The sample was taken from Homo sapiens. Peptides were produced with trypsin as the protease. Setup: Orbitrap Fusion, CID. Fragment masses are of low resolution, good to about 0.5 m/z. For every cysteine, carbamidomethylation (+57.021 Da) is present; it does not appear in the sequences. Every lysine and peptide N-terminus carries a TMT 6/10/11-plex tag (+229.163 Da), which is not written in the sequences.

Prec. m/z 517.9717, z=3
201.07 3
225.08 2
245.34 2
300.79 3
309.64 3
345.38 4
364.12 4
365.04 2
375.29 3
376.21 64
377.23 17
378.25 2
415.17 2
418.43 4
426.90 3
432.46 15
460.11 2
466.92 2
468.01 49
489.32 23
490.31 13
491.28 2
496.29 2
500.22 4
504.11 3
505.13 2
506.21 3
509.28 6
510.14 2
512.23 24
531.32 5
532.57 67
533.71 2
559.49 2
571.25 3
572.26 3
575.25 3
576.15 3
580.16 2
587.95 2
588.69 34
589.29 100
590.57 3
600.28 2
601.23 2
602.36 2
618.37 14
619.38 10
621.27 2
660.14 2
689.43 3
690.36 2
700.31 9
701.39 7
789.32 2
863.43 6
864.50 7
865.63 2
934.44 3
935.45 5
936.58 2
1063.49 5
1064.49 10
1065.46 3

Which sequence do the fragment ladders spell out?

The precursor appears at m/z 517.9717 with charge 3+; its neutral mass is 1550.893 Da.

In the y series, reading runs from the C-terminus and begins at water plus a proton (19.018):
y1 376.21: +357.19 = K(+229.16)
y2 489.32: +113.11 = L/I
y3 618.37: +129.05 = E
y4 689.43: +71.06 = A
From the last y ion to the intact peptide (MH+): 862.47 = an unread stretch

From a start of one proton (1.007), the b ions read from the N-terminal end:
b? 571.25: +570.24 = an unread stretch
b? 700.31: +129.06 = E
b? 863.43: +163.12 = Y
b? 934.44: +71.01 = A
b? 1063.49: +129.05 = E
From the end of the b ladder to the whole peptide (MH+, less water): 470.40 = a gap (could be K(+229.16) + L/I, in either order)

So far the sequence reads {570.24}EYAELK, with masses in place of the unread parts. Mass does not tell L from I, so L stands for either.

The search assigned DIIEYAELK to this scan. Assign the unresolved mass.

The gap of 570.24 is [+229.1629]-DII, calculated 570.358.
Total: 1550.896 Da calculated, 1550.893 Da from the precursor.

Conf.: confident, 99%
Annotation:
m/z 309.64: y3++
m/z 345.38: y4++
m/z 376.21: y1+
m/z 377.23: y1+ M+1
m/z 426.90: y5++
m/z 432.46: b5++
m/z 468.01: b6++
m/z 489.32: y2+
m/z 512.23: parent-H2O+++
m/z 532.57: b7++
m/z 571.25: b3+
m/z 589.29: b8++
m/z 618.37: y3+
m/z 689.43: y4+
m/z 700.31: b4+
m/z 863.43: b5+
m/z 934.44: b6+
m/z 1063.49: b7+